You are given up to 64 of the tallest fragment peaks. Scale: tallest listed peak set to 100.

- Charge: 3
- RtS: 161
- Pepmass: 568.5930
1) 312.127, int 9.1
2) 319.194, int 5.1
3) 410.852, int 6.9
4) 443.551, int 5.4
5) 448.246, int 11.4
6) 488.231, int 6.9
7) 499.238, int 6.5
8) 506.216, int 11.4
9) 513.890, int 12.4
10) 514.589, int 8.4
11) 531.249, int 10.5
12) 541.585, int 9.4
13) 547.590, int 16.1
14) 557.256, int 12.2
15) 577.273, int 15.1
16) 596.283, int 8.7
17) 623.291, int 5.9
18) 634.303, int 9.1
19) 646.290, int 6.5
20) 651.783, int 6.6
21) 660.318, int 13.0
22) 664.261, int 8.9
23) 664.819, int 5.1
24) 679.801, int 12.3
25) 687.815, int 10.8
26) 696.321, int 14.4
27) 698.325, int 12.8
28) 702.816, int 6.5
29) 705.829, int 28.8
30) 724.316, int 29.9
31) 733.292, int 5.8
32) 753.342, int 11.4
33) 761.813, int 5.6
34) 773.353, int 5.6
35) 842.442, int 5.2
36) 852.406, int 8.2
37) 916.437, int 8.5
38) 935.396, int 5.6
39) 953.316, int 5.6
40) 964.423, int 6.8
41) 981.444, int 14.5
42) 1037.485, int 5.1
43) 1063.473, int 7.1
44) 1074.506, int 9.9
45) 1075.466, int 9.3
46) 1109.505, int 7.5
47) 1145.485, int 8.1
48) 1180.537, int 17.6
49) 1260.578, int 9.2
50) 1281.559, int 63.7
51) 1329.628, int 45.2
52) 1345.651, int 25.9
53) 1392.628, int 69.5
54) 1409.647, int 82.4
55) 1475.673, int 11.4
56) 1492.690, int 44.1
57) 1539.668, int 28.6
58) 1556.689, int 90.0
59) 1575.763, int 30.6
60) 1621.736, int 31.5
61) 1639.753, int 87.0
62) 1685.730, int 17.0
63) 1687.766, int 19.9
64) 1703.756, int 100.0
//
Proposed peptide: FM[Oxidation]QTAQEKM[Oxidation]EEATK (prob. 99%)
Modifications: oxidation on M2 and oxidation on M9
Elemental formula: C70H114N18O27S2
Error: +1.7 ppm
Intensity explained: 49%
Measured neutral mass: 1702.757 Da
Order not shown by the fragments: Q3-T4, A12-K14
Peak identities:
* 1703.76 = precursor
* 1556.69 = y13
* 1409.65 = y12
* 1392.63 = y12-NH3
* 1492.69 = y13-CH4SO
* 724.32 = y6
* 1539.67 = b13-H2O
* 1345.65 = y12-CH4SO
* 1180.54 = y10
* 577.27 = y5
* 981.44 = y8
* 696.32 = y12-H2O(2+)
* 660.32 = y6-CH4SO
* 448.25 = y4
* 531.25 = b5-CH4SO
* 852.41 = y7
* 1109.51 = y9
* 1063.47 = b9-CH4SO
* 964.42 = y8-NH3
* 319.19 = y3

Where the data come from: For digestion, trypsin was used. Mass spectrometer: timsTOF Pro.